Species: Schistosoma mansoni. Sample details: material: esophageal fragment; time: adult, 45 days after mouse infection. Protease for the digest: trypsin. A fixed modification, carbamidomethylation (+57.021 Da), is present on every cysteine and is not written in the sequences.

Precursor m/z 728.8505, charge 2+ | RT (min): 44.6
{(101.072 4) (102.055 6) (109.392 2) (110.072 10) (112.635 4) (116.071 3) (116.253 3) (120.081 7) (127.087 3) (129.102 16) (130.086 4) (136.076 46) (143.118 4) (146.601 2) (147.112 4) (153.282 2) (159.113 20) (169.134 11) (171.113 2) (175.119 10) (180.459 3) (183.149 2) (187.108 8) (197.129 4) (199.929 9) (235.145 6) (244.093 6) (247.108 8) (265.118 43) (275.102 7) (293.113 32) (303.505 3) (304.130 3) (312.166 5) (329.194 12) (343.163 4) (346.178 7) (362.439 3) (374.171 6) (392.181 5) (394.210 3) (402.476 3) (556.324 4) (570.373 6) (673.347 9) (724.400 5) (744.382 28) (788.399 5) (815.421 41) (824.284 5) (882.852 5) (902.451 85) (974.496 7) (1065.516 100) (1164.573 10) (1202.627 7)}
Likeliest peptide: EYVYSAACAIGPR, 99%
Elemental formula: C64H97N17O20S | Theoretical neutral mass: 1455.6816 Da | Precursor mass error: +3.3 ppm | Bond coverage: 8 of 12 | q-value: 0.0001 | Order not shown by the fragments: E1-Y2, C8-I10, G11-P12
Explained peaks:
  1065.516 y10
  902.451 y9
  136.076 imm. Y
  265.118 a2
  815.421 y8
  293.113 b2
  744.382 y7
  329.194 y3
  175.119 y1
  1164.573 y11
  673.347 y6
  275.102 b2-H2O
  374.171 b3-H2O
  102.055 a1
  392.181 b3
  312.166 y3-NH3
  143.118 internal IG-CO
  171.113 internal IG